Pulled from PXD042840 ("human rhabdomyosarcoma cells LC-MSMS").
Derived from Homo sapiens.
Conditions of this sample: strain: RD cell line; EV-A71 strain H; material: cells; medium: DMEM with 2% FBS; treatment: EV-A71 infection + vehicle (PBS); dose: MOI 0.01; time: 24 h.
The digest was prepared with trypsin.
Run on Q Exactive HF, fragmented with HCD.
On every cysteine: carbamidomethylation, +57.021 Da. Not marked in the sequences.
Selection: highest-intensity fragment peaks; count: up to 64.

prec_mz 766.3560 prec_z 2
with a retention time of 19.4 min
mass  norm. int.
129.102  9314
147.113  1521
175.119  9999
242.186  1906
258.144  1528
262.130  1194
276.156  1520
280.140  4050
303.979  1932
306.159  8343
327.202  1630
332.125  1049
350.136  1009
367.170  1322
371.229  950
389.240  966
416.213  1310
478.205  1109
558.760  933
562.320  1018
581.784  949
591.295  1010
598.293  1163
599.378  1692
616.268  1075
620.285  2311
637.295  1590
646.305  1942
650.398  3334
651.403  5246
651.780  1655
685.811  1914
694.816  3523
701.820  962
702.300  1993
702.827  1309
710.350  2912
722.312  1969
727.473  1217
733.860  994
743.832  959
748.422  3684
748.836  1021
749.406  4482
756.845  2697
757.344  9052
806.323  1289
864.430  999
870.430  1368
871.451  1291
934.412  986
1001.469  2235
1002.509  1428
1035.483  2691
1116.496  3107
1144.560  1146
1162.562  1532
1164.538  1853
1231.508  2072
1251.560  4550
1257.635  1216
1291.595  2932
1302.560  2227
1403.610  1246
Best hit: KTAN[+0.9840]DMIHAENMR 0.99
PTMs: deamidation on N4; Precursor mass error: +3.6 ppm; Cleavages seen: 10 of 12; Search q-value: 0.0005; From protein: Moesin (MSN, P26038); Position in protein: 538-550; Taxon: Homo sapiens; Neutral mass: 1530.697 Da; Order taken from the database: A9-N11
Assigned peaks: 175.12 (y1); 306.16 (y2); 416.21 (b4); 558.76 (y9++); 616.27 (y10++); 620.29 (y5); 651.78 (y11++); 702.30 (y12++); 757.34 (y6); 870.43 (y7); 1001.47 (y8); 1116.50 (y9); 1231.51 (y10); 1302.56 (y11); 1403.61 (y12)